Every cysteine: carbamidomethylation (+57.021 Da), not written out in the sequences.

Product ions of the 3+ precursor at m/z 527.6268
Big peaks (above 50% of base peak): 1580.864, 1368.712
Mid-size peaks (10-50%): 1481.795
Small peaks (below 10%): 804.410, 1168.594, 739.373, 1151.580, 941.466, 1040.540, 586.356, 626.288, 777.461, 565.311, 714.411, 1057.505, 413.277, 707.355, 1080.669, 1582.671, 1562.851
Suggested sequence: VLK[Lactyl]QVHPDTGISSK
Reliability: moderate
Fragment annotation: 707.355 y7, 804.410 y8, 941.466 y9, 1040.540 y10, 1168.594 y11, 1368.712 y12, 1481.795 y13, 413.277 b3, 777.461 b6, 1580.864 p, 565.311 internal-K[Lactyl]QVH

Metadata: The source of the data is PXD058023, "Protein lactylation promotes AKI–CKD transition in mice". Origin (species): Mus musculus. Experimental condition: material: kidney. Cleaved with trypsin. Instrument: timsTOF Pro. These are deconvoluted peaks, so an ion of higher charge, the precursor included, can appear at its 1+ m/z.